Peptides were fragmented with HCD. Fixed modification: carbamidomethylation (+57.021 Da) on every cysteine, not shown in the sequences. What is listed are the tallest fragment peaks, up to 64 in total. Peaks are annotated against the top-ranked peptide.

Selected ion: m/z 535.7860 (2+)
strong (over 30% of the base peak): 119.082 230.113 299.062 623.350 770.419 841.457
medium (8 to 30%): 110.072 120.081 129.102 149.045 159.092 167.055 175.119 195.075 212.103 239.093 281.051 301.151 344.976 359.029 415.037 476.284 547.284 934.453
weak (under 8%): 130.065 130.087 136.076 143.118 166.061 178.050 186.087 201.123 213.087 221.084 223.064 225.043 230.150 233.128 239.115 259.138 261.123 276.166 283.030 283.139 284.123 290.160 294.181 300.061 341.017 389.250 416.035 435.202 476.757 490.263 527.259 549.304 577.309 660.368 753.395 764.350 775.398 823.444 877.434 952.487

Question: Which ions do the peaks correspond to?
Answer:
y1 +R 175.119
y2 +T 276.166
y3 +I 389.250
y4 +S 476.284
y5 +F 623.350
y6 +F 770.419
y7 +A 841.457
b2 +TQ 230.113
b3 +A 301.151
y2-NH3 259.138
y6-NH3 753.395
y7-H2O 823.444
y8-NH3 952.487
b2-H2O 212.103
b2-NH3 213.087
b3-H2O 283.139
b3-NH3 284.123
internal SI 201.123
imm(F) 120.081

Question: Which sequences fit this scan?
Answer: TQAFFSITR (very high, 99%)